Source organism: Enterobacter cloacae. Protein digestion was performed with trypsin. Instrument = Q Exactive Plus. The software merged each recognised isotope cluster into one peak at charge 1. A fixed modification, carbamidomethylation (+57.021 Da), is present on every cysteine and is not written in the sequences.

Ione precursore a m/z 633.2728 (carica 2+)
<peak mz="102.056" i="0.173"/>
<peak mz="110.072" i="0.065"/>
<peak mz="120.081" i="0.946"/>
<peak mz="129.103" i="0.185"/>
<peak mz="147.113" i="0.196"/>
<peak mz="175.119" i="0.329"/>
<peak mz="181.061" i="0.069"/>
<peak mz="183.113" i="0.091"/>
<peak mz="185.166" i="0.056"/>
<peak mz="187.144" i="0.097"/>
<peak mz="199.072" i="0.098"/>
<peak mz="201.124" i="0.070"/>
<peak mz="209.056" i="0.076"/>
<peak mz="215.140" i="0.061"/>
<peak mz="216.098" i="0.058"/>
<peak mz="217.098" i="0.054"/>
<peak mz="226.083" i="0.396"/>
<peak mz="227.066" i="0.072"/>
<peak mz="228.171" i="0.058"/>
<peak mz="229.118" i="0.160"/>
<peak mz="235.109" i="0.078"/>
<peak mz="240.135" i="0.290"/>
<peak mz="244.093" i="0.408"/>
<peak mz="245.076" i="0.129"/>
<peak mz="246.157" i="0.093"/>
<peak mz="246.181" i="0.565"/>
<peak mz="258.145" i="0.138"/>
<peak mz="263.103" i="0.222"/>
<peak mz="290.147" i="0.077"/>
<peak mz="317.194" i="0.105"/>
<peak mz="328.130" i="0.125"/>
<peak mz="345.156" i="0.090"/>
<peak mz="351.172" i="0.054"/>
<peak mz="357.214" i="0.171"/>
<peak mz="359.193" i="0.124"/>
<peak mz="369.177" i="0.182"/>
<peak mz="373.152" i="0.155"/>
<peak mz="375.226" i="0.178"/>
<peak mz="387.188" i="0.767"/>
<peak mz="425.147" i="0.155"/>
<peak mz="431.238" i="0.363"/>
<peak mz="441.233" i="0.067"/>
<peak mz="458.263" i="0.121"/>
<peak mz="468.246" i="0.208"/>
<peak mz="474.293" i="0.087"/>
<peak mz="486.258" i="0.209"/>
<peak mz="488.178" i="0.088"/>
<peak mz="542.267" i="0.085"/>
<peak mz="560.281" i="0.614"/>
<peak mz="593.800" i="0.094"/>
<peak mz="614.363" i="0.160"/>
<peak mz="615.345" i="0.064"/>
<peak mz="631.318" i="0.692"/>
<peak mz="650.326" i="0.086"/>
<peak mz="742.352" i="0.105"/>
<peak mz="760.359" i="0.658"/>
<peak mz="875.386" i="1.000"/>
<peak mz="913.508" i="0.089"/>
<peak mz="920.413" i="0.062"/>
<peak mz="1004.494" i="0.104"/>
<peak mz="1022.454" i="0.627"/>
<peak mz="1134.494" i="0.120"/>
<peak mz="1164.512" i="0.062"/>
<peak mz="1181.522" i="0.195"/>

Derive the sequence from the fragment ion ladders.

Precursor at m/z 633.2728 and 2+, hence neutral mass 1264.531 Da.

y-ion series, C-terminus onward, starting at 19.018 (water plus a proton):
y1 175.119: +156.101 = R
y2 246.157: +71.038 = A
y3 317.194: +71.037 = A
y4 431.238: +114.044 = N
y5 560.281: +129.043 = E
y6 631.318: +71.037 = A
y7 760.359: +129.041 = E
y8 875.386: +115.027 = D
y9 1022.454: +147.068 = F
MH+ minus the last y ion: 243.08 = possibly D + Q, or E + N, or G + W (order not shown)

Partial sequence: <gap 243.08>FDEAENAAR.

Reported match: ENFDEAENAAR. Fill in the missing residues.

EN weighs 243.086, for the gap of 243.08.
Peptide mass: 1264.532 Da (calculated).

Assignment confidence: almost certain, 99%
Explained peaks: a1 102.056, immonium F 120.081, y1 175.119, a2 216.098, b2-H2O 226.083, b2-NH3 227.066, internal FD-CO 235.109, b2 244.093, internal DE 245.076, y2 246.157, internal FD 263.103, y3 317.194, b3-H2O 373.152, y4 431.238, b4-H2O 488.178, y5-H2O 542.267, y5 560.281, y6 631.318, y7-H2O 742.352, y7 760.359, y8 875.386, y9 1022.454